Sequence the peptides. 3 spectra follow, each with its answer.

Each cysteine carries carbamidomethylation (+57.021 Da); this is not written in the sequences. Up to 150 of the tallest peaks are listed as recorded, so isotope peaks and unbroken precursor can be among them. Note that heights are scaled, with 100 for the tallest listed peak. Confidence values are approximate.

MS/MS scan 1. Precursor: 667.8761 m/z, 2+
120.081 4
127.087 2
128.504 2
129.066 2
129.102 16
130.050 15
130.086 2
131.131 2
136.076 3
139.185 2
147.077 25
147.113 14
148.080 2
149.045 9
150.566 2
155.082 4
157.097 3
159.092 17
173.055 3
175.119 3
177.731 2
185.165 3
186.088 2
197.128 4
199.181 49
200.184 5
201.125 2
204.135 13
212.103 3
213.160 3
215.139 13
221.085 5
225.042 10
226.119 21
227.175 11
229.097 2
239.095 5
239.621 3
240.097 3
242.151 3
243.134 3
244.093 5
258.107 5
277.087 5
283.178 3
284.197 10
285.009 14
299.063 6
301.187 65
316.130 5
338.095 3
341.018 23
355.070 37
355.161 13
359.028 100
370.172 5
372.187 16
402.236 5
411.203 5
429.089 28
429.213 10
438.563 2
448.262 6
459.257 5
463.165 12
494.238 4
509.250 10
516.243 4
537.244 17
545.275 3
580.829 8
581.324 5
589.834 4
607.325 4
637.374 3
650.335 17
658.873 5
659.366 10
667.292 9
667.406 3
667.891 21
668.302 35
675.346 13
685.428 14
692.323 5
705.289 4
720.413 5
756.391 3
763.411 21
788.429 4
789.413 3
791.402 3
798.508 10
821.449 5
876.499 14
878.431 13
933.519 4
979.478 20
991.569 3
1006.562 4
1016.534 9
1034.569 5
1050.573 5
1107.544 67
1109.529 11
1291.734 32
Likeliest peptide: (+43.01)-IQDHIIIGTPGK
Est. probability: 0.90
Assignments:
301.187: y3
763.411: b6
650.335: b5
537.244: b4
372.187: a3
129.102: a1
685.428: y7
147.113: y1
876.499: b7
204.135: y2
798.508: y8
659.366: parent-17^2
284.197: internal IIG
509.250: a4
580.829: y11-18^2
459.257: y5
1034.569: b9
658.873: parent-18^2
402.236: y4
494.238: internal QDHI
933.519: b8
589.834: y11^2
157.097: b1
283.178: y3-18
130.086: y1-17

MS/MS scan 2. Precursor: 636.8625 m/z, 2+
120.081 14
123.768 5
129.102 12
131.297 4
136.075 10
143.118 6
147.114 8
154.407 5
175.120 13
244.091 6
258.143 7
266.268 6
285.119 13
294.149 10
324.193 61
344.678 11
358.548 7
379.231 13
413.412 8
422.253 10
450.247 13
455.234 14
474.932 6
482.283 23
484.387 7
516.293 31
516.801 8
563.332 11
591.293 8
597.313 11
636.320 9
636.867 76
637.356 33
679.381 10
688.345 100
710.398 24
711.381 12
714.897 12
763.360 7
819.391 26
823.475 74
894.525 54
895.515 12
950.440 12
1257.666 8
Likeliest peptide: AGLHALLDAVHR
Est. probability: 0.99
Assignments:
636.867: parent^2
823.475: y7
894.525: y8
516.293: y9^2
710.398: y6
482.283: y4
450.247: b5
175.120: y1
563.332: b6
597.313: y5
422.253: a5

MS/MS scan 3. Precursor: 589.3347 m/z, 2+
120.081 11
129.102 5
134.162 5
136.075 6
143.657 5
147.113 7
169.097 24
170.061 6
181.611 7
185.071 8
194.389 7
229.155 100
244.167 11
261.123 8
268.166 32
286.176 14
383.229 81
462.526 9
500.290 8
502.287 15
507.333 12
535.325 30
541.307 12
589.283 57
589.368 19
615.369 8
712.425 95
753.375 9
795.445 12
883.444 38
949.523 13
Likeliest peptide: APVPAVPYPGPL
Est. probability: 0.99
Assignments:
229.155: y2
383.229: y4
268.166: b3
535.325: b6
169.097: b2
286.176: y3
949.523: b10
507.333: a6
795.445: b8
261.123: internal PY
136.075: Imm-Y

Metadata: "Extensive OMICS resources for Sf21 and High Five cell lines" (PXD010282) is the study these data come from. The study covers Spodoptera frugiperda and Trichoplusia ni. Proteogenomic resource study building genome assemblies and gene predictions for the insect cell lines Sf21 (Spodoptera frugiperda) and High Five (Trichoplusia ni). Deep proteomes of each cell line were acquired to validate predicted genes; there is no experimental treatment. Digested with trypsin. Where isotope peaks gave a fragment's charge, it was converted to its singly charged m/z.